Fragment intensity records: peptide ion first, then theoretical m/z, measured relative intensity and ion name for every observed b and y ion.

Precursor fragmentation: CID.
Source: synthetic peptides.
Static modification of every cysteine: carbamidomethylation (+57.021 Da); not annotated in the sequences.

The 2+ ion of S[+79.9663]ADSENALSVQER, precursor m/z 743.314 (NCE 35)
239.043 1 b2
304.162 7 y2
354.070 6 b3
432.220 44 y3
441.102 3 b4
523.267 2 y9^2
531.289 22 y4
566.783 2 y10^2
570.144 3 b5
618.321 100 y5
624.297 5 y11^2
684.187 3 b6
731.405 25 y6
755.224 4 b7
802.442 10 y7
868.308 11 b8
916.485 20 y8
955.340 2 b9
1045.527 3 y9
1054.409 6 b10
1132.559 9 y10
1182.467 3 b11
1311.510 2 b12

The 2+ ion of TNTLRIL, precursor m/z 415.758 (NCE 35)
132.102 6 y1
216.098 61 b2
245.186 10 y2
293.669 3 b5^2
308.213 2 y5^2
317.146 14 b3
350.211 13 b6^2
365.235 2 y6^2
401.287 26 y3
430.230 1 b4
514.371 33 y4
586.331 15 b5
615.419 100 y5
699.415 17 b6
729.462 3 y6

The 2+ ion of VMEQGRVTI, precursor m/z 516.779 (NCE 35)
231.116 31 b2
233.150 23 y2
332.218 7 y3
351.174 2 b6^2
360.159 16 b3
400.708 5 b7^2
401.725 32 y7^2
451.232 89 b8^2
467.245 23 y8^2
488.319 22 y4
545.341 41 y5
673.399 41 y6
701.340 15 b6
800.408 37 b7
802.442 100 y7
901.456 18 b8
933.482 5 y8

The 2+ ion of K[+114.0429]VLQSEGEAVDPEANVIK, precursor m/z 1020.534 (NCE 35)
342.214 4 b2
359.265 1 y3
455.298 8 b3
473.308 3 y4
544.345 7 y5
583.356 8 b4
635.817 2 b11^2
670.388 4 b5
673.388 2 y6
684.344 3 b12^2
685.844 1 y13^2
748.865 2 b13^2
770.441 100 y7
799.431 13 b6
841.405 2 b15^2
849.931 11 y16^2
856.452 6 b7
885.468 41 y8
890.939 10 b16^2
899.465 12 y17^2
947.481 6 b17^2
984.536 14 y9
985.495 24 b8
1055.573 20 y10
1056.532 17 b9
1155.600 28 b10
1184.616 3 y11
1241.637 19 y12
1270.627 50 b11
1370.680 8 y13
1457.712 17 y14
1496.723 3 b13
1567.760 5 b14
1585.770 6 y15
1681.803 3 b15
1698.854 12 y16
1780.871 3 b16
1797.923 2 y17
1893.955 2 b17

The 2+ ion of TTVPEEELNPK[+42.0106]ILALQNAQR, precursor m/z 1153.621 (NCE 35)
399.224 2 b4
488.258 7 y4
598.859 5 y10^2
616.316 13 y5
640.822 3 b11^2
657.309 2 b6
697.364 1 b12^2
704.407 3 y12^2
729.400 30 y6
753.906 2 b13^2
789.425 1 b14^2
800.437 36 y7
825.470 2 y14^2
845.967 3 b15^2
889.992 3 y15^2
899.436 1 b8
913.521 56 y8
954.513 2 y16^2
967.017 1 b17^2
1003.039 79 y17^2
1013.479 13 b9
1026.605 15 y9
1052.573 23 y18^2
1066.565 4 b19^2
1103.097 4 y19^2
1110.531 11 b10
1196.711 2 y10
1280.637 6 b11
1293.764 100 y11
1393.721 17 b12
1407.807 32 y12
1506.805 12 b13
1520.891 8 y13
1577.842 9 b14
1649.933 6 y14
1690.926 8 b15
1778.976 2 y15
1818.985 4 b16
1933.028 2 b17

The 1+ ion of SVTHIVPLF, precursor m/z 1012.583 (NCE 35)
425.214 8 b4
475.292 2 y4
538.298 39 b5
637.367 100 b6
725.434 2 y6
734.420 2 b7
826.482 4 y7
847.504 18 b8

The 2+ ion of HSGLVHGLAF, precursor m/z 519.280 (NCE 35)
166.086 2 y1
225.098 7 b2
237.123 8 y2
316.169 9 b6^2
344.680 40 b7^2
378.724 7 y7^2
395.204 3 b4
401.222 56 b8^2
407.229 3 y4
436.741 100 b9^2
450.751 1 y9^2
494.272 10 b5
544.288 7 y5
631.331 14 b6
643.356 2 y6
688.353 4 b7
801.437 6 b8
813.462 8 y8
872.474 2 b9
900.494 7 y9

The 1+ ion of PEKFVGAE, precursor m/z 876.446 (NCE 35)
355.198 13 b3
375.187 4 y4
502.266 26 b4
522.256 4 y5
601.334 50 b5
650.351 17 y6
658.356 20 b6
729.393 100 b7
779.393 2 y7